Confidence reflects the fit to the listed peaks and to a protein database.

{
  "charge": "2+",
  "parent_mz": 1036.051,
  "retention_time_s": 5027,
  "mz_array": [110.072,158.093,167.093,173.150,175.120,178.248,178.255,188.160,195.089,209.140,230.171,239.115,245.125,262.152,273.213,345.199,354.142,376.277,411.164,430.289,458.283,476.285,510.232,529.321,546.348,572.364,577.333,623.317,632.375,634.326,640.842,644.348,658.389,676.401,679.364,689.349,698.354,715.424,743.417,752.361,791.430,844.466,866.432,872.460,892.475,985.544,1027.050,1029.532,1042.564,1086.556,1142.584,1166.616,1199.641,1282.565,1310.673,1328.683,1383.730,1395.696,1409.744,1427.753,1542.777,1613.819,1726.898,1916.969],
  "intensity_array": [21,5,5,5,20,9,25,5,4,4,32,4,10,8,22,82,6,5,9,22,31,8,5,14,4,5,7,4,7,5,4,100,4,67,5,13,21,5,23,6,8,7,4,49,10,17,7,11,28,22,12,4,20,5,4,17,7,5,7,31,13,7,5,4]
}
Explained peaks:
y1: 175.120
y2: 262.152
y4: 476.285
y5: 577.333
y6: 676.401
y7: 791.430
y8: 892.475
y9: 1029.532
y10: 1086.556
y11: 1199.641
y12: 1328.683
y13: 1427.753
y14: 1542.777
y15: 1613.819
y16: 1726.898
b1: 345.199
b2: 458.283
b3: 529.321
b4: 644.348
b5: 743.417
b6: 872.460
b7: 985.544
b8: 1042.564
b10 2+: 640.842
b11: 1395.696
b11 2+: 698.354
y1-NH3: 158.093
y2-NH3: 245.125
y6-H2O: 658.389
y12-H2O: 1310.673
y13-H2O: 1409.744
b11-H2O 2+: 689.349
a2: 430.289
a5: 715.424
a6: 844.466
precursor-H2O 2+: 1027.050
GH-CO internal: 167.093
GH internal: 195.089
HT internal: 239.115
HTD internal: 354.142
GHTD internal: 411.164
Imm-H: 110.072
cleaved tag: 230.171
Proposed sequence: [+229.1629]-DIADVELGHTDVTTISR - very high
Modifications: a TMT 6/10/11-plex tag on the N-terminus | Molecular formula: C85[13C]4H148N23[15N]O32 | Calculated mass: 2070.0796 Da | Organism: Desulfitobacterium hafniense | Neutral mass: 2070.087 Da | Order not shown by the fragments: T14-I15

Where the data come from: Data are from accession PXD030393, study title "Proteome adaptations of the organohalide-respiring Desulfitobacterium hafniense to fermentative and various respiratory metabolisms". The analysed material came from Desulfitobacterium hafniense DCB-2. The sample: strain: DCB-2; material: cells; extract: OFF-Gel peptide fraction; fraction: 01. Protein digestion was performed with trypsin. Mass spectrometer: Orbitrap Fusion Lumos. Fragmentation method: HCD.